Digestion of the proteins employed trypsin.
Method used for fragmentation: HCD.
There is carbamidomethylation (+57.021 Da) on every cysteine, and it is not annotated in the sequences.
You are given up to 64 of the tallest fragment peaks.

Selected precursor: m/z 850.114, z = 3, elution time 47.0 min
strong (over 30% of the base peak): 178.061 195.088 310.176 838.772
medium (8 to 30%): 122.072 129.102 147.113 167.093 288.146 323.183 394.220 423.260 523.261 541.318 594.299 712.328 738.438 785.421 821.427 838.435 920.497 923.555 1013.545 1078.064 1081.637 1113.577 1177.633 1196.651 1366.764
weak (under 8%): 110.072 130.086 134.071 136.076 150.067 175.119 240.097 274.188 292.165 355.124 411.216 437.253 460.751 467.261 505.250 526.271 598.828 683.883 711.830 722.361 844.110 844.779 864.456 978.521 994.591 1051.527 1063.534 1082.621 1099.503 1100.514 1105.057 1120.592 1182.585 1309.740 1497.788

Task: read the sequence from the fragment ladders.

The precursor's neutral mass is 2547.320 Da, given m/z 850.114 and charge 3+.

Beginning at water plus a proton (19.018), read the y ions from the C-terminus:
y1 147.113: +128.095 = K
y2 310.176: +163.063 = Y
y3 423.260: +113.084 = L/I
y ion 738.438: +315.178 = a gap of unknown composition
y ion 923.555: +185.117 = maybe G + K; order not shown
y ion 994.591: +71.036 = A
y ion 1081.637: +87.046 = S
y ion 1196.651: +115.014 = D
y ion 1309.740: +113.089 = L/I
y ion 1366.764: +57.024 = G
y ion 1497.788: +131.024 = M
What remains between the final y ion and the whole peptide (MH+)? 1050.54 = a gap of unknown composition

Take a proton (1.007) as the start and read the b series from the N-terminus:
b2 195.088: +194.081 = maybe G + H; order not shown
b3 323.183: +128.095 = K
b4 394.220: +71.037 = A
b5 523.261: +129.041 = E
b6 594.299: +71.038 = A
b7 722.361: +128.062 = Q
b8 821.427: +99.066 = V
b9 920.497: +99.070 = V
b10 1051.527: +131.030 = M
b11 1182.585: +131.058 = M

Combined: <gap 194.081>KAEAQVVMMGLDSA<gap 185.117><gap 315.178>LYK. These steps give only the mass of each gap. Leu and Ile weigh the same, so both are written L.

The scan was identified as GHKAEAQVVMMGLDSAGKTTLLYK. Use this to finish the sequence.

194.081 Da is GH, whose residues add up to 194.080.
185.117 Da is GK, whose residues add up to 185.116.
315.178 Da is TTL, whose residues add up to 315.179.
The peptide's calculated mass is 2547.319 Da.

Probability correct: 99%
Matched peaks: y1 (147.113), y2 (310.176), y3 (423.260), y6 (738.438), y8 (923.555), y9 (994.591), y10 (1081.637), y10 2+ (541.318), y11 (1196.651), y11 2+ (598.828), y12 (1309.740), y13 (1366.764), y13 2+ (683.883), y14 (1497.788), y16 2+ (864.456), y19 2+ (1013.545), y20 2+ (1078.064), y21 2+ (1113.577), y22 2+ (1177.633), y22 3+ (785.421), b2 (195.088), b3 (323.183), b4 (394.220), b5 (523.261), b6 (594.299), b7 (722.361), b8 (821.427), b8 2+ (411.216), b9 (920.497), b9 2+ (460.751), b10 (1051.527), b10 2+ (526.271), b11 (1182.585), b21 2+ (1063.534), y1-H2O (129.102), y1-NH3 (130.086), y2-H2O (292.165), y21-NH3 2+ (1105.057), b5-H2O (505.250), a2 (167.093), p-H2O 3+ (844.110), immonium H (110.072), immonium Y (136.076)